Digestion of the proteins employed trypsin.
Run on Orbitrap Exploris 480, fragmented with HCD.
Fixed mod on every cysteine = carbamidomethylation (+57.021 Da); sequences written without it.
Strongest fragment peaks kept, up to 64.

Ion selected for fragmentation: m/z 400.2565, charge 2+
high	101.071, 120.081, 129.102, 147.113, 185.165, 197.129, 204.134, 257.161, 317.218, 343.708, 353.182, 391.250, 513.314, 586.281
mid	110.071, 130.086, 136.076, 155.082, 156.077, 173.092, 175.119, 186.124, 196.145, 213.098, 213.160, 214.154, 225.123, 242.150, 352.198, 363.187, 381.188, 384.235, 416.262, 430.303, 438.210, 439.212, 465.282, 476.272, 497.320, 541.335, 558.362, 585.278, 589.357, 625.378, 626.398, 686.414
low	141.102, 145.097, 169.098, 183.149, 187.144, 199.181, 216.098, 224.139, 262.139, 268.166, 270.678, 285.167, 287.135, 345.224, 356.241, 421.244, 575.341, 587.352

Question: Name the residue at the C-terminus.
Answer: The residue is lysine (K).

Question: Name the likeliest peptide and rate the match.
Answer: QLQLIGK - secure, 99%

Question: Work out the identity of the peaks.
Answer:
* 101.071 = a1
* 129.102 = y1-H2O
* 130.086 = y1-NH3
* 147.113 = y1
* 186.124 = y2-H2O
* 204.134 = y2
* 214.154 = a2
* 224.139 = b2-H2O
* 225.123 = b2-NH3
* 242.150 = b2
* 317.218 = y3
* 352.198 = b3-H2O
* 353.182 = b3-NH3
* 391.250 = p-H2O 2+
* 430.303 = y4
* 465.282 = b4-H2O
* 541.335 = y5-NH3
* 558.362 = y5
Probably mixed in: RQVLQVITDK/3 at m/z 400.57, with y2 262.139, b2 285.167, y3 363.187, b3 384.235, y4 476.272, b4 497.320, y5 575.341, b5 625.378